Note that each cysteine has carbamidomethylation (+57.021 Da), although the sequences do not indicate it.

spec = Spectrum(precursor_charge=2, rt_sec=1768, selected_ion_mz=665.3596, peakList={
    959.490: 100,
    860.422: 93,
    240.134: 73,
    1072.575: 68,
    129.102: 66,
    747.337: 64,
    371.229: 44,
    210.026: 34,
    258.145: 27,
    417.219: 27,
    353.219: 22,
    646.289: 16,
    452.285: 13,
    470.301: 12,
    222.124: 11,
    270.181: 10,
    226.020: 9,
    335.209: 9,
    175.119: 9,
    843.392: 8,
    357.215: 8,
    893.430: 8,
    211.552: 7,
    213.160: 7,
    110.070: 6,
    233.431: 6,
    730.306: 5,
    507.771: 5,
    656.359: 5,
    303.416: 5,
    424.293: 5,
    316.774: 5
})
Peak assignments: 175.119 is y1; 417.219 is y3; 646.289 is y5; 747.337 is y6; 860.422 is y7; 959.490 is y8; 1072.575 is y9; 258.145 is b2; 371.229 is b3; 470.301 is b4; 730.306 is y6-NH3; 843.392 is y7-NH3; 240.134 is b2-H2O; 353.219 is b3-H2O; 452.285 is b4-H2O; 656.359 is p-H2O^2; 213.160 is int(IV)
Sequence: EKIVITNDQNR
Probability: 99%
Lower-ranked matches: nothing close
Modified residues: none | Elemental formula: C55H96N18O20 | Monoisotopic mass: 1328.7048 Da | Precursor error: -0.1 ppm | Explained intensity: 75% | Bonds covered: 7 of 10 | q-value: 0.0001 | Order taken from the database: E1-K2, N7-D8, Q9-N10

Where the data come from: Protease used: trypsin. Fragmentation: HCD; instrument: Q Exactive.